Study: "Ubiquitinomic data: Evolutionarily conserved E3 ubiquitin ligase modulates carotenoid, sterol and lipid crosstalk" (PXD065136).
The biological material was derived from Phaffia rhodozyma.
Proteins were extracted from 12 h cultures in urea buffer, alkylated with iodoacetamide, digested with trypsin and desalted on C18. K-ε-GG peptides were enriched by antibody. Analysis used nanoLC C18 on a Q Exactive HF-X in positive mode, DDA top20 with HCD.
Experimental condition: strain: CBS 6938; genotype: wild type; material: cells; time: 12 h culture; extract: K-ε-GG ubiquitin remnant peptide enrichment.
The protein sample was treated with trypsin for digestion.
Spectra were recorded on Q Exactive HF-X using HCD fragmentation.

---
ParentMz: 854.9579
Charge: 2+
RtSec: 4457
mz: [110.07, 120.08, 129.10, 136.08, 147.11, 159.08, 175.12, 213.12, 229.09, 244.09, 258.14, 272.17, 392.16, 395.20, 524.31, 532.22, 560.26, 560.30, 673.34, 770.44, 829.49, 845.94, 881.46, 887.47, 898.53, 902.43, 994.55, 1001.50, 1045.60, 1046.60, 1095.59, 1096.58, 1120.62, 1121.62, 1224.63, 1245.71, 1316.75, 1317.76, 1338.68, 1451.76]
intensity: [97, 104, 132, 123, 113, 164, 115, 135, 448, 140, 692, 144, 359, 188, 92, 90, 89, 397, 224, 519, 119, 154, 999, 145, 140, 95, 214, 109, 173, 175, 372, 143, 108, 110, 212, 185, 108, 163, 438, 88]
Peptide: SAVINETLPFK(gg)YGR
ID confidence: very strong, 99%
Precursor mass error: +4.0 ppm
Explained intensity: 46%
Taxon: Phaffia rhodozyma
Fragment ions: 175.12 y1; 395.20 y3; 881.46 y6; 994.55 y7; 1095.59 y8; 1224.63 y9; 1338.68 y10; 1451.76 y11; 159.08 b2; 258.14 b3; 845.94 precursor-H2O 2+; 244.09 int. NE; 120.08 imm(F); 136.08 imm(Y)